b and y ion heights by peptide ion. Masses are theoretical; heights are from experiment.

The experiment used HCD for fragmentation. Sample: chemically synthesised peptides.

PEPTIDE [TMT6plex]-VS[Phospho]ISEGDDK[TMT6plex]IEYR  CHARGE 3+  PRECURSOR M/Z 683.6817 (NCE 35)
- 175.119 53 = y1
- 329.239 35 = b1
- 338.182 100 = y2
- 467.225 4 = y3
- 469.287 72 = y5^2
- 496.237 5 = b2
- 526.801 57 = y6^2
- 584.314 4 = y7^2
- 612.825 32 = y8^2
- 677.346 10 = y9^2
- 720.862 16 = y10^2
- 735.368 7 = b9^2
- 777.404 19 = y11^2
- 856.431 11 = b11^2
- 1440.717 3 = y10

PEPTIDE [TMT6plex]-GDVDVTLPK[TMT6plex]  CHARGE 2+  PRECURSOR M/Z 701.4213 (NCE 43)
- 287.192 11 = b1
- 376.276 26 = y1
- 402.219 74 = b2
- 473.328 100 = y2
- 501.287 12 = b3
- 586.413 7 = y3
- 616.314 90 = b4
- 687.460 3 = y4
- 715.382 23 = b5
- 786.529 4 = y5
- 816.430 25 = b6
- 929.514 6 = b7

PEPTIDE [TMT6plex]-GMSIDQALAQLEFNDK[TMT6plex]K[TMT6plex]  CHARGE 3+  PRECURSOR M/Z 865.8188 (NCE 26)
- 287.192 2 = b1
- 367.270 100 = y2^2
- 376.276 9 = y1
- 418.232 5 = b2
- 424.784 3 = y3^2
- 481.805 4 = y4^2
- 505.264 3 = b3
- 555.340 16 = y5^2
- 618.348 6 = b4
- 619.861 5 = y6^2
- 676.403 7 = y7^2
- 733.375 20 = b5
- 733.534 5 = y2
- 740.432 7 = y8^2
- 775.951 8 = y9^2
- 848.561 3 = y3
- 861.434 5 = b6
- 932.041 24 = y12^2
- 962.604 5 = y4
- 989.554 6 = y13^2
- 1045.555 6 = b8
- 1046.096 2 = y14^2
- 1109.672 7 = y5
- 1110.590 6 = b16^2
- 1116.592 6 = b9
- 1238.714 6 = y6
- 1244.651 3 = b10
- 1357.735 2 = b11
- 1486.777 2 = b12